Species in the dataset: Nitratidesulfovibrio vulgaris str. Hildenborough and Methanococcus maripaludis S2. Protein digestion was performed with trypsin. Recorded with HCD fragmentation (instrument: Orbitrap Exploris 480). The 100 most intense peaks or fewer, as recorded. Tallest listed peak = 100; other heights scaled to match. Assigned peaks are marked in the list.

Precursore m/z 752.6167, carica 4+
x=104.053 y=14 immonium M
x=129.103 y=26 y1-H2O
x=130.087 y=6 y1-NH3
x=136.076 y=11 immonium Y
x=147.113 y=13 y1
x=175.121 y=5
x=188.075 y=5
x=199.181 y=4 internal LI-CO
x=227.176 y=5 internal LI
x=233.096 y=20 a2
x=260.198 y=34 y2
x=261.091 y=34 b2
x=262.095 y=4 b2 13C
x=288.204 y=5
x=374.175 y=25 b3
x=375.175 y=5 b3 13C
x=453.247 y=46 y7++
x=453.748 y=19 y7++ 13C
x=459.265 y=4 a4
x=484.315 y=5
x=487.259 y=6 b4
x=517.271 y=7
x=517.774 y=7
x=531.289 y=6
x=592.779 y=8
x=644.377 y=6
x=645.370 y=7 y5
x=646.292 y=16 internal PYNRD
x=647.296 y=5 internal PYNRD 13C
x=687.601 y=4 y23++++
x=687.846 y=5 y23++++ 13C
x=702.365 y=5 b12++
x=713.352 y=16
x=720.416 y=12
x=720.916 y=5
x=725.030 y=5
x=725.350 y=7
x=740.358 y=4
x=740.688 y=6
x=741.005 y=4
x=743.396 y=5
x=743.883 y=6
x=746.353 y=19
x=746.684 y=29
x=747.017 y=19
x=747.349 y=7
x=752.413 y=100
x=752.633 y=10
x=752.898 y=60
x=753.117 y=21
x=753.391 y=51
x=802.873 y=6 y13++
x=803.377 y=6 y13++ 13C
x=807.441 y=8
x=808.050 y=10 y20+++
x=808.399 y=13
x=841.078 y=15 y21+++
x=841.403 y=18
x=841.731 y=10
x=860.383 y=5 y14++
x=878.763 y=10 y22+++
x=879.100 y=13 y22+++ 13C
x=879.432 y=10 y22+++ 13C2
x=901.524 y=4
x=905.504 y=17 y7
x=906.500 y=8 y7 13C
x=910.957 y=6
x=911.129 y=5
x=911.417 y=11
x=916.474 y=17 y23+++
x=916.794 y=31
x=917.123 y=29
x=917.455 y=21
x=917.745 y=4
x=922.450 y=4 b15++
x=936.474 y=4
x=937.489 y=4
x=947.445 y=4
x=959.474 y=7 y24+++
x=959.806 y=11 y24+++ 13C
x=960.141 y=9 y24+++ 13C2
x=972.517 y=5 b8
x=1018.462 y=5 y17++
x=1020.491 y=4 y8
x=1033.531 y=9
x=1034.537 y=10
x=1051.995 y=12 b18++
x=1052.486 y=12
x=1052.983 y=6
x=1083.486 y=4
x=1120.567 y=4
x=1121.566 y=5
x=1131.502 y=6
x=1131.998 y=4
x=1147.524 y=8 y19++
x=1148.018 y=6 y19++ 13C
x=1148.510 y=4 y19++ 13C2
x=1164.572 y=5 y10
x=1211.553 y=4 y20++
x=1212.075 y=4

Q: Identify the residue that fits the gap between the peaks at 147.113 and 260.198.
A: Taking the difference yields 113.085, in agreement with leucine or isoleucine (L/I), residue mass 113.084.

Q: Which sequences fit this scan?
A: MELIVKEESKTDYNYGSDPYNRDIK, probability 0.99